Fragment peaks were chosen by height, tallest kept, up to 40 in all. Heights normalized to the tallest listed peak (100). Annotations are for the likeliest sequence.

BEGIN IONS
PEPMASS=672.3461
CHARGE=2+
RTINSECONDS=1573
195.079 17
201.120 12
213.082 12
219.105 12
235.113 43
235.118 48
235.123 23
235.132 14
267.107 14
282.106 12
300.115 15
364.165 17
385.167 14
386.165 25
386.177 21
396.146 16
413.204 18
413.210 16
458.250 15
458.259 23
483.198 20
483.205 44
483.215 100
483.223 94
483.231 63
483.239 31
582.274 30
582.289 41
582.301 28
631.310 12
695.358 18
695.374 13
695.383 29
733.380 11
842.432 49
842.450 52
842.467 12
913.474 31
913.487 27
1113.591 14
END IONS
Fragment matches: {"y3 +HET": 386.165, "y4 +P": 483.223, "y5 +V": 582.289, "y6 +I": 695.374, "y7 +F": 842.432, "y8 +A": 913.474, "y10 +SL": 1113.591, "b3-H2O": 300.115, "b4-H2O": 413.204, "b6-H2O": 631.310}
Leading candidate: ETSLAFIVPHET [99%]
Modified residues: none
Chemical formula: C61H94N14O20
Calculated monoisotopic mass: 1342.6769 Da
Mass error: +0.6 ppm
Share of listed intensity explained: 28%
Bonds covered: 7 of 11
Protein: SLAM family member 6 (SLAMF6, Q96DU3)
Location: 59-70

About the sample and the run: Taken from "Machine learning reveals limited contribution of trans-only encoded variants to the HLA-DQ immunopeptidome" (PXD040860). Species sampled: Homo sapiens. Sample conditions: run type: fraction series; strain: IHW09084; material: HLA-homozygous B lymphoblastoid cells; medium: RPMI with 15% fetal bovine serum and sodium pyruvate; extract: HLA-DQ-bound peptides (SPVL3 antibody affinity eluate); fraction: RP-HPLC fraction 22. These peptides were analyzed without prior protease digestion. The mass spectrometer used for acquisition was TripleTOF 5600.